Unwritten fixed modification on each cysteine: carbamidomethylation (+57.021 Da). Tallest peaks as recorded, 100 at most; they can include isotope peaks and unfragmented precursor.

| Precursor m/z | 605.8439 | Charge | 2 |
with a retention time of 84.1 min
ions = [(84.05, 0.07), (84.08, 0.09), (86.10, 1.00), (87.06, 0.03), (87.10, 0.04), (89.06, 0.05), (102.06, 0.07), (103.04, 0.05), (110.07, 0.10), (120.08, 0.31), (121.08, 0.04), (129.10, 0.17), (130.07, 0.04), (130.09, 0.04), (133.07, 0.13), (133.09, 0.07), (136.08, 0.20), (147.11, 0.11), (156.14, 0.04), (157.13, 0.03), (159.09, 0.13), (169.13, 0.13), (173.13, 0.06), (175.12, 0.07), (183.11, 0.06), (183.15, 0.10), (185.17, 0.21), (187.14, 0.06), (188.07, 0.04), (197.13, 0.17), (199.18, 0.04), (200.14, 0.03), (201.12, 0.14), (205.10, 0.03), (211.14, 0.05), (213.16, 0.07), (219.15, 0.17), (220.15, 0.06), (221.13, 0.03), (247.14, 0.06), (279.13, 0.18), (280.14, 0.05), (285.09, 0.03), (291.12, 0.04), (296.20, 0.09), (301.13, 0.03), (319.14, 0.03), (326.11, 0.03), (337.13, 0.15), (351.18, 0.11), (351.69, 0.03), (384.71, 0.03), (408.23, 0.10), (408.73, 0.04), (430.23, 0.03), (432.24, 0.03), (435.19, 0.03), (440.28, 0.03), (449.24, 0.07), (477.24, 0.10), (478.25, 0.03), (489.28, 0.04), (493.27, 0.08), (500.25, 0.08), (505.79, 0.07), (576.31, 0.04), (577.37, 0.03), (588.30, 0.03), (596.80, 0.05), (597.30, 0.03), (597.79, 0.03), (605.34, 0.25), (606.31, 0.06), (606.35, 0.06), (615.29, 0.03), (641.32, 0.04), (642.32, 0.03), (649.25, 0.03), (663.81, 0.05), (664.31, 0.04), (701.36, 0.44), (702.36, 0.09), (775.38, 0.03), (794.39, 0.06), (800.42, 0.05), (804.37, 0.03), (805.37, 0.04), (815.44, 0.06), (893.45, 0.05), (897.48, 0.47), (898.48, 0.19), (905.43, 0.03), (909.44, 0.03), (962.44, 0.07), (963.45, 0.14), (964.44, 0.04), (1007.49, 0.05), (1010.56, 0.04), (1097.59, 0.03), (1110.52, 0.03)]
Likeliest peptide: ISLPVPDQVSR (confident, 99%)
Modifications: none
Molecular formula: C53H91N15O17
Monoisotopic mass: 1209.6717 Da
Backbone bonds with an ion: 7 of 10
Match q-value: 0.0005
Order not fixed by the main ion series: P6-D7, Q8-S10
Ions assigned: 175.12 [y1+]; 489.28 [y4+]; 701.36 [y6+]; 351.18 [y6++]; 800.42 [y7+]; 897.48 [y8+]; 449.24 [y8++]; 1010.56 [y9+]; 505.79 [y9++]; 1097.59 [y10+]; 201.12 [b2+]; 183.11 [b2-H2O+]; 296.20 [b3-H2O+]; 173.13 [a2+]; 84.05 [Q-NH3 immonium]; 86.10 [L/I immonium]; 87.10 [L/I immonium 13C]; 351.69 [y6++ 13C]; 702.36 [y6+ 13C]; 898.48 [y8+ 13C]

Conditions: In terms of species, the sample is from Saccharomyces cerevisiae. Experimental condition: treatment: anti-FLAG pull-down (bait Xrn1-FLAG); extract: SDS-PAGE in-gel tryptic digest. The enzyme used for digestion was trypsin. Acquired on Q Exactive with HCD.